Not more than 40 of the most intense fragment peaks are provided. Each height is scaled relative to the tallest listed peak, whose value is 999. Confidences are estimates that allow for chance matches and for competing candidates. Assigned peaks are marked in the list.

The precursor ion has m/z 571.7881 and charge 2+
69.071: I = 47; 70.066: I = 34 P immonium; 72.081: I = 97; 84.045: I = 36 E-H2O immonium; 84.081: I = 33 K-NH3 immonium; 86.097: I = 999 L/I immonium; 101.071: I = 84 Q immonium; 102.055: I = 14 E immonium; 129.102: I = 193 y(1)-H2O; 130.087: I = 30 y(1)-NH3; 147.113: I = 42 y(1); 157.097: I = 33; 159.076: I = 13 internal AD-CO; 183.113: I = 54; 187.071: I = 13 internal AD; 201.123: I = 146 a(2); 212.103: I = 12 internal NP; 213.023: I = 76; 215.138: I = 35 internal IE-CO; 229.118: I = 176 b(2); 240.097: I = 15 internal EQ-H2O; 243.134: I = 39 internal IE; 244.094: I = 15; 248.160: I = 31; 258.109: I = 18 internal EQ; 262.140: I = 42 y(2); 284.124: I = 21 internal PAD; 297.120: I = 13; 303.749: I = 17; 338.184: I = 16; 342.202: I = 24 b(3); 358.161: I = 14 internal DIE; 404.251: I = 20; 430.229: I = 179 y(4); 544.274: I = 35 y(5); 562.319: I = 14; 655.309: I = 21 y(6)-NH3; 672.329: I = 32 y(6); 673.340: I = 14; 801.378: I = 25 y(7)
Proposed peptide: IDIEQNPADK
Confidence: confident, 99%
Not ruled out: none in contention
Elemental formula: C48H79N13O19
Calculated monoisotopic mass: 1141.5615 Da
Intensity explained: 84%
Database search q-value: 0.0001
Protein's organism: Fructobacillus tropaeoli
Neutral mass: 1141.562 Da
Order not fixed by the main ion series: I1-D2, P7-A8

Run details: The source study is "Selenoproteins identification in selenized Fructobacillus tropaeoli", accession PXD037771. Derived from Fructobacillus tropaeoli. Cell-free extract separated by SEC (Superdex 200) with ICP-MS detection of Se; main peak collected, reduced (DTT), alkylated (iodoacetamide), trypsin digested on filter; nanoLC C18 90 min gradient, Q Exactive HF MS/MS. The protease used was trypsin. Mass spectrometer: Q Exactive HF. Fragmentation method: HCD.